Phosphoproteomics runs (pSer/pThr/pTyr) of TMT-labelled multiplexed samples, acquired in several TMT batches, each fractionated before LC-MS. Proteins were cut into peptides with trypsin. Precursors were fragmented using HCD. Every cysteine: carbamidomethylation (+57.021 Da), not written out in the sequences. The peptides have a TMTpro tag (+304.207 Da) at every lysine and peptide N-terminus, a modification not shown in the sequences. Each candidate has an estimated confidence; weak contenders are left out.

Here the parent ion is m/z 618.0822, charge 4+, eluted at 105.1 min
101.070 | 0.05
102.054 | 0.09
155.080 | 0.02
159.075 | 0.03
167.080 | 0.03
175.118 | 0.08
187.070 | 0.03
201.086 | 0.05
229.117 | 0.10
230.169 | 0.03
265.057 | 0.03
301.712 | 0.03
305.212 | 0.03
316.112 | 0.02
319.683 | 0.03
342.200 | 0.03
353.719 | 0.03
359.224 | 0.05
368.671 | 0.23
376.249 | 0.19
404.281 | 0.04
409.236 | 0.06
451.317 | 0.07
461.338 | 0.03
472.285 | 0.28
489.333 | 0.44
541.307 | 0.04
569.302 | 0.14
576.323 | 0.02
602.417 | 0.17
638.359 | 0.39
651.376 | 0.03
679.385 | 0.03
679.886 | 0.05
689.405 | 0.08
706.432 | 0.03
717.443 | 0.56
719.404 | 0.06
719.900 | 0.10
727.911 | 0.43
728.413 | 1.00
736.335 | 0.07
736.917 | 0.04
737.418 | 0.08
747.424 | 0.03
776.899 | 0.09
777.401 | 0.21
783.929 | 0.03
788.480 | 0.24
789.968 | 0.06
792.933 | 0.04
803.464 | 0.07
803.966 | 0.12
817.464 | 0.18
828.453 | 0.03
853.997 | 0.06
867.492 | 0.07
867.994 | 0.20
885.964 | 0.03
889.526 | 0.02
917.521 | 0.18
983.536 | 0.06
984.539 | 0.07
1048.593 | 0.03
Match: AILDAEPGPRPALQPS(ph)PSIR - 98%
Formula: C100[13C]7H179N28[15N]2O34P
Precursor error: -4.7 ppm
Matched intensity: 59%
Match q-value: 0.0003
Observed mass: 2468.300 Da
Stretches of unproven order: P7-L13, P15-S16, P17-I19
Fragment ions: 175.118: y1+; 472.285: y4+; 736.335: y6+; 368.671: y6++; 776.899: y14++; 376.249: b1+; 489.333: b2+; 602.417: b3+; 717.443: b4+; 788.480: b5+; 917.521: b6+; 803.464: b13++; 867.492: b14++; 541.307: y5-H3PO4+; 638.359: y6-H3PO4+; 319.683: y6-H3PO4++; 679.385: y13-H3PO4++; 727.911: y14-H3PO4++; 461.338: a2+; 889.526: a6+; 155.080: PG internal; 159.075: DA-CO internal; 187.070: DA internal; 201.086: AE internal; 229.117: LD internal; 265.057: PS(ph) internal; 316.112: DAE internal; 342.200: ILD internal; 576.323: PGPRPA internal; 101.070: imm(Q); 102.054: imm(E); 305.212: whole tag; 803.966: b13++ M+1